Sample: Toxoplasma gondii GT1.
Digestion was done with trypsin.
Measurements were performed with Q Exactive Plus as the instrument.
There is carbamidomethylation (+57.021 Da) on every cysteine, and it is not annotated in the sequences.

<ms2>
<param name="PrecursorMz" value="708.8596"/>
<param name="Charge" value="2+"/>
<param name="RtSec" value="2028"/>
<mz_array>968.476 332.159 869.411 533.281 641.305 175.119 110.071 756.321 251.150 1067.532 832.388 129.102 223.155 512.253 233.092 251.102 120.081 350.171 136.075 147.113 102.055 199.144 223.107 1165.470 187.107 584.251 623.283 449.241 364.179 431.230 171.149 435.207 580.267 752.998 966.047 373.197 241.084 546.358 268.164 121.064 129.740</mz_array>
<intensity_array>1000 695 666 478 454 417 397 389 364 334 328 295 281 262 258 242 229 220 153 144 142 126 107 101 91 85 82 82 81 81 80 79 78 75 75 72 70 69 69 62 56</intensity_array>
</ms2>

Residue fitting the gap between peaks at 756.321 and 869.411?
The gap comes to 113.090. The residue that fits is leucine or isoleucine (L/I), residue mass 113.084.

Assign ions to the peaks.
Imm-E: 102.055
Imm-H: 110.071
Imm-Y: 136.075
internal VV-CO: 171.149
y1: 175.119
internal SV: 187.107
internal VV: 199.144
a2: 223.107
b2-H2O: 233.092
b2: 251.102
b3-H2O: 332.159
b3: 350.171
b4-H2O: 431.230
y7++: 435.207
b4: 449.241
y4: 512.253
y5-H2O: 623.283
y5: 641.305
y6: 756.321
y7: 869.411
y8: 968.476
y9: 1067.532

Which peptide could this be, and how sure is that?
YSVVVLDEAHER (firm, 99%)

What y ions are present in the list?
y1, y4, y5, y6, y7, y8 and y9.